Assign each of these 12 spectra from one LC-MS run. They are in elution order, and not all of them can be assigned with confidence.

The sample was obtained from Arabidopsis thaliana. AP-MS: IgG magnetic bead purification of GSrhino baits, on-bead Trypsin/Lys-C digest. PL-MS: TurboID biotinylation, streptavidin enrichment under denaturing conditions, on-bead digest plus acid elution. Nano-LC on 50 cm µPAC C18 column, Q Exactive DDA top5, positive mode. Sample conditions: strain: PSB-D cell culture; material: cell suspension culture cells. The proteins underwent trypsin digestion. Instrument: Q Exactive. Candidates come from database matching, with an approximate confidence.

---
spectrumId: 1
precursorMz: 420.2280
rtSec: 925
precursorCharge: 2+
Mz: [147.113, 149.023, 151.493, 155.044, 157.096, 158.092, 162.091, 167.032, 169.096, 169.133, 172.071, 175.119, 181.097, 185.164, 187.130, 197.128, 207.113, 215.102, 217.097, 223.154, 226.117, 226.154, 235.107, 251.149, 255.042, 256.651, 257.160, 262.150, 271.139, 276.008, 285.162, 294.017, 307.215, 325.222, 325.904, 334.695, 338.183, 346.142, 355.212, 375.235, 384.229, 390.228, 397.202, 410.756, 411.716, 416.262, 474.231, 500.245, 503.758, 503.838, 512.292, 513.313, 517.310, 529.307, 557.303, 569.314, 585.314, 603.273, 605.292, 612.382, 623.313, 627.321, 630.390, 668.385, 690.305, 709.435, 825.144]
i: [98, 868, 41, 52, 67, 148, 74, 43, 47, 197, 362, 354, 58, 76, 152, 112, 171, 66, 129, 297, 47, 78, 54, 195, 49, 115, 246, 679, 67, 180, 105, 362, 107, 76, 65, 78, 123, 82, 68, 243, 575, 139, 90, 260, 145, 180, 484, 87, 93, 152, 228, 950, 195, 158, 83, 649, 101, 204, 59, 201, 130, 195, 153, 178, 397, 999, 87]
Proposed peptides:
1. GNVGHISR | very strong
Error: +0.6 ppm
Peak annotations: y2 (262.150), y5 (569.314), b2 (172.071), y1 (175.119), y3 (375.235), y4 (512.292), y6 (668.385), y1-NH3 (158.092), precursor-NH3²⁺ (411.716), int. HIS (338.183), y4²⁺ (256.651), y5²⁺ (285.162), y6²⁺ (334.695), b3 (271.139), b2-NH3 (155.044)

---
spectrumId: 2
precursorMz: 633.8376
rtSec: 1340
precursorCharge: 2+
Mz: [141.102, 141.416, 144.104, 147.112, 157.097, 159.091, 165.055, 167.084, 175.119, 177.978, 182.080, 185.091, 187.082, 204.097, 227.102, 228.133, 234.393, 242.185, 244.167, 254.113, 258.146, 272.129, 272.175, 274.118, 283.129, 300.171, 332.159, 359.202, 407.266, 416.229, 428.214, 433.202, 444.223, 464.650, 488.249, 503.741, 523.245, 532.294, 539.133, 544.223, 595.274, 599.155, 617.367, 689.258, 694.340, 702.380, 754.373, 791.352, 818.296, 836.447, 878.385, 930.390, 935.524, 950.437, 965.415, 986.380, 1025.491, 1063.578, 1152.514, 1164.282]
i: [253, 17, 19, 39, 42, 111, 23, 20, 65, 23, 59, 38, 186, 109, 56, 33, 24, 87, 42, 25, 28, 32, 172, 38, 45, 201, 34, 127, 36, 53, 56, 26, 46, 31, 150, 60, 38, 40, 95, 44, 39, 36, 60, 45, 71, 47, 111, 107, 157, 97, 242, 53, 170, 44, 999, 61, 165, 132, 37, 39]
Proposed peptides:
1. LKPSSPPEVQAN | moderate
Peak annotations: b9 (935.524), y10 (1025.491), b10 (1063.578), y7 (754.373), y2 (204.097), b8 (836.447), b2 (242.185), b10²⁺ (532.294), y3 (332.159)

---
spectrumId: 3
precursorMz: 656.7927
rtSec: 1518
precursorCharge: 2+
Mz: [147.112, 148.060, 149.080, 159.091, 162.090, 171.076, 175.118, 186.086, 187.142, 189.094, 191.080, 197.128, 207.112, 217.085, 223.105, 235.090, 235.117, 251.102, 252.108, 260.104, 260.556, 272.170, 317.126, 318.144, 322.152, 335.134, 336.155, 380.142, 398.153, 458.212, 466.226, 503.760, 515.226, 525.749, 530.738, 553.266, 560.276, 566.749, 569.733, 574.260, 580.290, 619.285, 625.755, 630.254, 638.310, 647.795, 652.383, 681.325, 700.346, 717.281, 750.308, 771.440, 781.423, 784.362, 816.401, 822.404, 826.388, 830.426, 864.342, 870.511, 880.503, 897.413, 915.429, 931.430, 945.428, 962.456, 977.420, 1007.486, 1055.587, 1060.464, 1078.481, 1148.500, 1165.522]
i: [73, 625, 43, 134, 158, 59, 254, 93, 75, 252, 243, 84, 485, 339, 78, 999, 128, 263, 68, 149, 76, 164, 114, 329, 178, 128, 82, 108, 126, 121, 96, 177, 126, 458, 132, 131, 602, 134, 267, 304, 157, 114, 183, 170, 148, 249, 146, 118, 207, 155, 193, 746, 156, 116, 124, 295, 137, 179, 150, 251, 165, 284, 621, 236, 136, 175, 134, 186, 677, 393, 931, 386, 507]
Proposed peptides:
1. FSTLNHTNYSE | very strong
Error: -1.7 ppm
Peak annotations: y2 (235.090), b9 (1078.481), y1 (148.060), b8 (915.429), b10 (1165.522), a2 (207.112), b9-H2O (1060.464), b10-NH3 (1148.500), y2-H2O (217.085), b3-H2O (318.144), b10-H2O²⁺ (574.260), b8-H2O (897.413), int. YS (251.102), precursor-H2O²⁺ (647.795), b6 (700.346), y6 (750.308), y7 (864.342), y8 (977.420), b9-H2O²⁺ (530.738), y3 (398.153), b8²⁺ (458.212), b7-NH3 (784.362), y3-H2O (380.142), b3 (336.155), int. YS-CO (223.105), int. NH (252.108)

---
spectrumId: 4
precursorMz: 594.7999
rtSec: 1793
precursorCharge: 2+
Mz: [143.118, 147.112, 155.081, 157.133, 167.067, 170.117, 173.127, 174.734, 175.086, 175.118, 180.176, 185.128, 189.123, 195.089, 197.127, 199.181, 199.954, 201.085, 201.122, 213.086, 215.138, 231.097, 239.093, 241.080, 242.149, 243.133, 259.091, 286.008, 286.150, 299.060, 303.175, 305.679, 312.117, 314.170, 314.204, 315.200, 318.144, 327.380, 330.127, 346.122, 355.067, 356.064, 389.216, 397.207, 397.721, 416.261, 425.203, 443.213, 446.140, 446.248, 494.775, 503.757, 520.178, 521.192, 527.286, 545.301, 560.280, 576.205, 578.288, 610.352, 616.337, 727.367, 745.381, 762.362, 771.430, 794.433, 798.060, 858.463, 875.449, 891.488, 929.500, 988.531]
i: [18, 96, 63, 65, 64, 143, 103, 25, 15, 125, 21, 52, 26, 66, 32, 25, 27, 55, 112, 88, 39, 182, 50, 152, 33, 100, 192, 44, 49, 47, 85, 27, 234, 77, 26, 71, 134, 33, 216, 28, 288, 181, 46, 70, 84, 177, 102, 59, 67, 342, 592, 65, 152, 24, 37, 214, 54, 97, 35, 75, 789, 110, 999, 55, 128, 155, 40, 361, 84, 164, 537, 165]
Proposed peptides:
1. EEALEAEIQR as its M+1 isotope | very strong
Peak annotations: y6 (745.381), y5 (616.337), y8 (929.500), y7 (858.463), b3-H2O (312.117), b3 (330.127), y4 (545.301), b2 (259.091), a2 (231.097), y3 (416.261), b2-H2O (241.080), y1 (175.118), y6-H2O (727.367), b4-H2O (425.203), int. LE (243.133), y2 (303.175), int. EAL (314.170), int. AL-CO (157.133), b4 (443.213), int. EA (201.085), int. AL (185.128), y2-NH3 (286.150), int. LE-CO (215.138), y4-H2O (527.286), int. IQ (242.149)

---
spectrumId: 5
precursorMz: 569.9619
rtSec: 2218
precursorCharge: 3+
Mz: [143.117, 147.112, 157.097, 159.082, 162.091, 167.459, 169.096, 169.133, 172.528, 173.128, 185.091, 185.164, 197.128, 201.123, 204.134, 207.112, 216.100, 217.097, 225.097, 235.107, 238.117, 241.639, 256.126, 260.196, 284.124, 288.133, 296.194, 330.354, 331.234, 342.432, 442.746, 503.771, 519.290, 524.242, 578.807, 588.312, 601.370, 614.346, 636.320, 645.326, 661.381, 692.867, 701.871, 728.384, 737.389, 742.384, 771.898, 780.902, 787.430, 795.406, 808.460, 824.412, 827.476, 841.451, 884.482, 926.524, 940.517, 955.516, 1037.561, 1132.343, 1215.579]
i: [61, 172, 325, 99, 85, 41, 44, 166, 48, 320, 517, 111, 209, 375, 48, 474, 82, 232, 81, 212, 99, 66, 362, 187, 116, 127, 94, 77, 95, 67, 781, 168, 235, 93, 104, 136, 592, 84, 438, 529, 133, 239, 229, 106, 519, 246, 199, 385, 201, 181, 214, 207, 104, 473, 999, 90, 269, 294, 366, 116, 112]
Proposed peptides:
1. FSALN[Deamidated]HTNYSQLALK | moderate
2. FSALNHTN[Deamidated]YSQLALK | very weak
Positional isomers that this scan does not fully resolve.
Peak annotations under the best match: y11²⁺ (645.326), y13²⁺ (737.389), a2 (207.112), y11-H2O²⁺ (636.320), y14²⁺ (780.902), y9 (1037.561), y12-H2O²⁺ (692.867), y9²⁺ (519.290), b2-H2O (217.097), y12²⁺ (701.871), b2 (235.107), y14-H2O²⁺ (771.898), y2 (260.196), y1 (147.112), b3-H2O (288.133), y13-H2O²⁺ (728.384), y10-H2O²⁺ (578.807), y3 (331.234)

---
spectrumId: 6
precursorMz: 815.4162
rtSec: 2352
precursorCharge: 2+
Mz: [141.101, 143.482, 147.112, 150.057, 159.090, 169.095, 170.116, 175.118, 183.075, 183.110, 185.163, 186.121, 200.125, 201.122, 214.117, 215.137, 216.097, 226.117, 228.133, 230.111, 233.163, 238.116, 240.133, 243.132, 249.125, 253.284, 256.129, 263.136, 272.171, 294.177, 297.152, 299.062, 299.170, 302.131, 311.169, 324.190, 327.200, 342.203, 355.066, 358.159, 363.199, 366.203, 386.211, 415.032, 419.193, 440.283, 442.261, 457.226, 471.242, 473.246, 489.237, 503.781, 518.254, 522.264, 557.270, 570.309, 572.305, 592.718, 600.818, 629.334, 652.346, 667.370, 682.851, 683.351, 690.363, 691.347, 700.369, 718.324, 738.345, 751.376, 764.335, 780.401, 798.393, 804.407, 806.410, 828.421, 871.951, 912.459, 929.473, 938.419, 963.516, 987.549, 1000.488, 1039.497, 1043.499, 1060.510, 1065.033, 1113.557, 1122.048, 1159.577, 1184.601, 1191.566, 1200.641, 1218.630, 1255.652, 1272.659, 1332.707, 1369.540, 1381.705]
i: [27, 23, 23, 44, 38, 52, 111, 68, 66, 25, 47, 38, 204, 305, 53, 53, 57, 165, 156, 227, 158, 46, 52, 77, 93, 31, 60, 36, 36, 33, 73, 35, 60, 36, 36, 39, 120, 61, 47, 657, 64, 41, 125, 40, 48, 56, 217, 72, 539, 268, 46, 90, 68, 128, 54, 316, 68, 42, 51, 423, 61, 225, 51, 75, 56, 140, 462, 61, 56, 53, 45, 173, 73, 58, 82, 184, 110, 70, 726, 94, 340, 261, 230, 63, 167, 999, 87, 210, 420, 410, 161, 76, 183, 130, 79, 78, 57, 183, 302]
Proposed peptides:
1. DIELVMTQAGVSNPR | moderate
Peak annotations: y10 (1060.510), y9 (929.473), b3 (358.159), b4 (471.242), y7 (700.369), y6 (629.334), y11 (1159.577), b5 (570.309), a2 (201.122), y4 (473.246), int. TQ (230.111), y8 (828.421), y10-NH3 (1043.499), int. AGV (228.133), y3 (386.211), precursor-H2O²⁺ (806.410), y12-NH3 (1255.652), y12 (1272.659), int. IE (243.132), b6-H2O (683.351), b8-H2O (912.459), y5 (572.305), y1 (175.118), int. IE-CO (215.137), y2 (272.171)

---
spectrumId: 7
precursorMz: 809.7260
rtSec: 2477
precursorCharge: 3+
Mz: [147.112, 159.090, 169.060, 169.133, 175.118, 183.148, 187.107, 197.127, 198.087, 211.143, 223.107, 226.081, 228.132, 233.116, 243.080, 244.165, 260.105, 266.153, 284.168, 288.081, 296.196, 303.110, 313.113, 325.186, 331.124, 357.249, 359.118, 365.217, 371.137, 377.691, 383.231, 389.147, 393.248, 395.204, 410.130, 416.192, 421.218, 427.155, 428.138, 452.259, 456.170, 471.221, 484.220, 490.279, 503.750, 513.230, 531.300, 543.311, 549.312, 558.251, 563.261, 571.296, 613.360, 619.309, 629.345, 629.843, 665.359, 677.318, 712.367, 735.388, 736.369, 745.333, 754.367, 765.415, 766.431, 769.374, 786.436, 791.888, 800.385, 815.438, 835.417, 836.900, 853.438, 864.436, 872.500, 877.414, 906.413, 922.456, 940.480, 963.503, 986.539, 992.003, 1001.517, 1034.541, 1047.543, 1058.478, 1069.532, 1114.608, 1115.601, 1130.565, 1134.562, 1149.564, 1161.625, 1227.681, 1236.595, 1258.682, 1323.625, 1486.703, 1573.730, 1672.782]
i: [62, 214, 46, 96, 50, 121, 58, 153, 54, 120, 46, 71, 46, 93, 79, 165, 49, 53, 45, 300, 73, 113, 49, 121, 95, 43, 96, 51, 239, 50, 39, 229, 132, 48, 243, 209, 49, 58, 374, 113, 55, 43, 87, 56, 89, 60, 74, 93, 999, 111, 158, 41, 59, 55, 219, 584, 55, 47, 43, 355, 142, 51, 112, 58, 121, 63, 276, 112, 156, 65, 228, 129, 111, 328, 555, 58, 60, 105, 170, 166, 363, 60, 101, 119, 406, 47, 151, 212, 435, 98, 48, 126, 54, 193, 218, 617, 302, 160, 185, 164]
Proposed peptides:
1. QGGSDLPVVSYSSDAVEWPPAHK as its M+1 isotope | very strong
Taxon: Arabidopsis thaliana
Peak annotations: y5 (549.312), b5-NH3 (428.138), y6 (735.388), y7 (864.436), y12 (1323.625), b9-H2O (835.417), y11 (1236.595), W immonium (159.090), y14 (1573.730), b10 (940.480), y8 (963.503), y15 (1672.782), y13 (1486.703), b8-H2O (736.369), y15²⁺ (836.900), y10 (1149.564), y9 (1034.541), y4 (452.259), b8 (754.367), b6 (558.251), b9 (853.438), b10-H2O (922.456), int. PVV (296.196), b3-NH3 (226.081), y1 (147.112), y16-H2O²⁺ (877.414), b5-H2O (427.155), b4-NH3 (313.113), b2-NH3 (169.060), y2 (284.168)

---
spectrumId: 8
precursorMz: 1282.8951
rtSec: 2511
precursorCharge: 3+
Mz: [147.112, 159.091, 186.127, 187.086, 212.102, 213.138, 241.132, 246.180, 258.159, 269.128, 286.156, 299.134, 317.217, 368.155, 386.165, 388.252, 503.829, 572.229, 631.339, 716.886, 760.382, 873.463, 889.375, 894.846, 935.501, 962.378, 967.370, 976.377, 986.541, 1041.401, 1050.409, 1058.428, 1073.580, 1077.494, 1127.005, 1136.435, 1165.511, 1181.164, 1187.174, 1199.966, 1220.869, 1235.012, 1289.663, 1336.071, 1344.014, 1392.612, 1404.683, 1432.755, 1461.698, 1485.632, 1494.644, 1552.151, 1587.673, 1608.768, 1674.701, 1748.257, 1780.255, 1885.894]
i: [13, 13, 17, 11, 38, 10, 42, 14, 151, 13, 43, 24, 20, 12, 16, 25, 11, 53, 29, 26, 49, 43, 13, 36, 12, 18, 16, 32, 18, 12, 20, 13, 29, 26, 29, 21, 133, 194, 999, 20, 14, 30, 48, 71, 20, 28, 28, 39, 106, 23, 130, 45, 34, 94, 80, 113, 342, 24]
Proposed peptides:
1. WVPNSSADGM[Oxidation]LSNSMHDNNYFGDESSIIENEAAVK as its M+2 isotope | strong
Peak annotations: y33³⁺ (1187.174), y33²⁺ (1780.255), a2 (258.159), y27²⁺ (1494.644), y33-CH4SO²⁺ (1748.257), y14 (1461.698), y15 (1608.768), y31²⁺ (1674.701), y24²⁺ (1336.071), int. PNSSAD (572.229), y7 (760.382), y12 (1289.663), y28²⁺ (1552.151), b2 (286.156), y8 (873.463), int. PN (212.102), y29²⁺ (1587.673), y10 (1073.580), y6 (631.339), y13 (1404.683), y25²⁺ (1392.612), y4 (388.252), int. PNS (299.134), y17 (1885.894), y27-H2O²⁺ (1485.632), y3 (317.217), y9 (986.541), int. PNSS (386.165), y2 (246.180), W immonium (159.091), y1 (147.112)

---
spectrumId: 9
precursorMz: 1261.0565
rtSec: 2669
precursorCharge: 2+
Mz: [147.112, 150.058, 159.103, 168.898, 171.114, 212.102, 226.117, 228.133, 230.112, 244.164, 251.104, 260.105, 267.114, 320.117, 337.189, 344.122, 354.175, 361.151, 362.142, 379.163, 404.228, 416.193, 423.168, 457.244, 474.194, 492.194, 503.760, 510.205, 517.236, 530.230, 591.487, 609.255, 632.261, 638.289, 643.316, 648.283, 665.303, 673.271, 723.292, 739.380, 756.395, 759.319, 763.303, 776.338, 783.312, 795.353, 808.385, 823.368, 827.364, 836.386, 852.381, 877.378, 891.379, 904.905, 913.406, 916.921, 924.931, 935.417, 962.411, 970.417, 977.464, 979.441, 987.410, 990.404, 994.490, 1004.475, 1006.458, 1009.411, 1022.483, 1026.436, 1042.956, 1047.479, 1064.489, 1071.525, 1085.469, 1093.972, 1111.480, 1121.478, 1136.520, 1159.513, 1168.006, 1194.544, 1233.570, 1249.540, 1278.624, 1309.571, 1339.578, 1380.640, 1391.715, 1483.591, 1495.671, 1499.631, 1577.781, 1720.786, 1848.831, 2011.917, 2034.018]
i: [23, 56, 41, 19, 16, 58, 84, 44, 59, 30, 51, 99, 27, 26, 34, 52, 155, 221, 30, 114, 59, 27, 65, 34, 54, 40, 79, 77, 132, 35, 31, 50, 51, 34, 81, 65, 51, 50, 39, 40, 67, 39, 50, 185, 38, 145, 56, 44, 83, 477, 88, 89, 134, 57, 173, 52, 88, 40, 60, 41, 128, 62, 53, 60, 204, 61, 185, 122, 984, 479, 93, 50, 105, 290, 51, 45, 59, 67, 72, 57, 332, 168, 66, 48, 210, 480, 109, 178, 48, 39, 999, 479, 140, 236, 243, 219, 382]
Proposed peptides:
1. SVPTGSHEGGLPNFDPQQYMQTM | very strong
Error: -2.6 ppm
Peak annotations: b15 (1495.671), b11 (1022.483), y8 (1026.436), y12 (1499.631), y21²⁺ (1168.006), b18 (1848.831), b17 (1720.786), y3-H2O (361.151), b19 (2011.917), a11 (994.490), int. PQQYMQ (776.338), b19²⁺ (1006.458), b14 (1380.640), int. PQQ (354.175), b8 (795.353), b10-H2O (891.379), int. PQQY (517.236), y8-NH3 (1009.411), y3 (379.163), int. MQ (260.105), b18²⁺ (924.931), b9 (852.381), int. PQ (226.117), y4 (510.205), b13 (1233.570), int. PQQYM (648.283), int. QYM (423.168), b11-H2O (1004.475), int. QT (230.112), int. PN (212.102), y21-NH3²⁺ (1159.513), y1 (150.058), int. PNFD (474.194), y2 (251.104), y5 (673.271), int. PTGSHE (609.255), int. GGL (228.133), y4-H2O (492.194), y6-H2O (783.312), y3-NH3 (362.142)

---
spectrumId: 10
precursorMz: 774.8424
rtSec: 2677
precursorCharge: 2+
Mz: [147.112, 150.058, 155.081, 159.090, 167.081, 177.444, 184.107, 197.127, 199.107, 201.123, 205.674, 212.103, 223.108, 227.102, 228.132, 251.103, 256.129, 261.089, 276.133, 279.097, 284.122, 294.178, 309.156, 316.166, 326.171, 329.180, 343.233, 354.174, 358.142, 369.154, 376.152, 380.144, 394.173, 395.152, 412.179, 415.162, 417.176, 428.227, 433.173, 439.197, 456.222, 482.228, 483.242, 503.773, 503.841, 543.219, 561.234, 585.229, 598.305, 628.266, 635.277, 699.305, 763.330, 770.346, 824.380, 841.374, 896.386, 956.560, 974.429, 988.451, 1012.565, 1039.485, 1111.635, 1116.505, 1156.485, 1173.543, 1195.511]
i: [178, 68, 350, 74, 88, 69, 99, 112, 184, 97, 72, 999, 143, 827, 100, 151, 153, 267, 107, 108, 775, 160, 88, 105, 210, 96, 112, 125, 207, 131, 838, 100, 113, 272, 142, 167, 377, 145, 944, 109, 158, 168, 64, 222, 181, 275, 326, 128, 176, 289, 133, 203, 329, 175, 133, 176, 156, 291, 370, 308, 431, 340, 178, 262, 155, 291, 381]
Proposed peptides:
1. AAPNPFGDAFQGPEM | very strong
Error: -0.8 ppm
Peak annotations: y4 (433.173), y3 (376.152), int. GPE (284.122), y11 (1195.511), int. PFGD (417.176), y5 (561.234), b10 (988.451), b12 (1173.543), y5-H2O (543.219), y2-H2O (261.089), b11 (1116.505), y3-H2O (358.142), b9 (841.374), b6 (598.305), b8 (770.346), y4-H2O (415.162), int. PNPF (456.222), b12-NH3 (1156.485), int. QGPE (412.179), int. PFGDAF (635.277), b4 (354.174), y2 (279.097), int. PNP (309.156), y1 (150.058)

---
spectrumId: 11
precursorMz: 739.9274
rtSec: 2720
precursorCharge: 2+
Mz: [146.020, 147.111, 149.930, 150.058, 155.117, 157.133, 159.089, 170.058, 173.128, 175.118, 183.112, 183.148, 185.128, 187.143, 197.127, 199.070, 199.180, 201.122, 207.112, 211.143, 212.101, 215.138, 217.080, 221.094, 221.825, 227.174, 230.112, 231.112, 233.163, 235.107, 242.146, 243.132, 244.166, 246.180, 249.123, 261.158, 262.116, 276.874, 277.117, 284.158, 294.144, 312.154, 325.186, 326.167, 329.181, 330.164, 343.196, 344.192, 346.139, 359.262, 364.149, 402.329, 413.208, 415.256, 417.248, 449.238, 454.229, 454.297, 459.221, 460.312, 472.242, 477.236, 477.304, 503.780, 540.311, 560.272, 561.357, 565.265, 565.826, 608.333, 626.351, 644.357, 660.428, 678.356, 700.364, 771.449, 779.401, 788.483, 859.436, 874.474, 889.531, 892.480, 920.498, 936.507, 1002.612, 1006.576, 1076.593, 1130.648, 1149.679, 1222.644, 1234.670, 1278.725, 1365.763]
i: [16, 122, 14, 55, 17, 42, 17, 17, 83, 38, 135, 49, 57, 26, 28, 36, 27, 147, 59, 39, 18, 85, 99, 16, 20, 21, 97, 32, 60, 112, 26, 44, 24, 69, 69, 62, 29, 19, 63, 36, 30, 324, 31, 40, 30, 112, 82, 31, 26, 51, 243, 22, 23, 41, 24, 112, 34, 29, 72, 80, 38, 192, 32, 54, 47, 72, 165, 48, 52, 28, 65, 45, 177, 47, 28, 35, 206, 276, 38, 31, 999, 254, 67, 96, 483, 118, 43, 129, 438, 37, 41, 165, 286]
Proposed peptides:
1. ISEFLTQVTTLVK | very strong
Error: +0.7 ppm
Peak annotations: y8 (889.531), y9 (1002.612), y10 (1149.679), b3-H2O (312.154), y12 (1365.763), y7 (788.483), int. SEF (364.149), b4 (477.236), y6 (660.428), y5 (561.357), y11 (1278.725), b2 (201.122), b2-H2O (183.112), y1 (147.111), b3 (330.164), a4 (449.238), int. SE (217.080), int. TQ (230.112), int. LT (215.138), a2 (173.128), int. LTQ (343.196), y4 (460.312), b4-H2O (459.221), int. EF-CO (249.123), y2 (246.180), int. EF (277.117), int. FL (261.158), int. FL-CO (233.163), y3 (359.262), int. VTTL (415.256), int. SE-H2O (199.070), y7-NH3 (771.449), int. LTQ-H2O (325.186), int. TQV (329.181), int. LT-H2O (197.127), int. LT-CO (187.143), int. SEF-H2O (346.139), int. TQ-H2O (212.101)

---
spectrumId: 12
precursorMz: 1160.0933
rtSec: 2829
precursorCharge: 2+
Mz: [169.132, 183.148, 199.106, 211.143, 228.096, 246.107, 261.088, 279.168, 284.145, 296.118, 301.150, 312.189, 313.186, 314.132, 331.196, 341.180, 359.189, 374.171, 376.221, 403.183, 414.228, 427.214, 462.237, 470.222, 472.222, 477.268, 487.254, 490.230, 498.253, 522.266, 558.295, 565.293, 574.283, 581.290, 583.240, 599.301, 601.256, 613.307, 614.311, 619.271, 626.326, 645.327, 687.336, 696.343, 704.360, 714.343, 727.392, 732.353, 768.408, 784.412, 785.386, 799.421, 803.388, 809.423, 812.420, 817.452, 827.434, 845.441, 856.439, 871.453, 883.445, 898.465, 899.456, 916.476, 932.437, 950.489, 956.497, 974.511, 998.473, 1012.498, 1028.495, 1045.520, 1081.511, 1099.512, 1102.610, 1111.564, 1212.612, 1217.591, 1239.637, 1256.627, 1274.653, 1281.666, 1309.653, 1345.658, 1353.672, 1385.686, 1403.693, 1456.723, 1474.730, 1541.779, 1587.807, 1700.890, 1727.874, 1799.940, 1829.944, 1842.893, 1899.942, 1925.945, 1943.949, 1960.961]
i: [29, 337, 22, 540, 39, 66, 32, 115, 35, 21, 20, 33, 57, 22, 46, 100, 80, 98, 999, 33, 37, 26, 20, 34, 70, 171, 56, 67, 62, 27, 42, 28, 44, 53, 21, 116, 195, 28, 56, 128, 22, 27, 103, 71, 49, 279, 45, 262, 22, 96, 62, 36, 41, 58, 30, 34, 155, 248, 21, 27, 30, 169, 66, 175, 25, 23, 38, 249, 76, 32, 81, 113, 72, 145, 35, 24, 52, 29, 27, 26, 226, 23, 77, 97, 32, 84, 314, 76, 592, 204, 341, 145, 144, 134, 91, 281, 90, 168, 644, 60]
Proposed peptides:
1. SGTIMELLAEDGKPVSVDTPLF | very strong
Error: +0.2 ppm
Peak annotations: y3 (376.221), b19 (1943.949), y14 (1474.730), int. PL (211.143), y15 (1587.807), int. PL-CO (183.148), y13 (1403.693), b18 (1842.893), b7-H2O (714.343), b7 (732.353), y9 (974.511), b8 (845.441), y12 (1274.653), b15 (1541.779), b6-H2O (601.256), b9 (916.476), y4 (477.268), b9-H2O (898.465), b19-H2O (1925.945), b8-H2O (827.434), y16 (1700.890), b17 (1727.874), b6 (619.271), int. PVSVDT (599.301), y2 (279.168), b10 (1045.520), b4-H2O (341.180), int. IME (374.171), b13 (1345.658), y17 (1829.944), y13-H2O (1385.686), b4 (359.189), y14-H2O (1456.723), b5-H2O (472.222), b5 (490.230), b3 (246.107), int. PVSVD (498.253), y18 (1960.961), int. IMEL (487.254), a7 (704.360), a4 (331.196), y5-H2O (574.283), b3-H2O (228.096), y9-H2O (956.497), y10 (1102.610), int. TPL (312.189), int. ME (261.088), b20-NH3²⁺ (1012.498), int. DTPL (427.214), int. DTP (314.132), int. TP (199.106), a5 (462.237), int. DGK (301.150)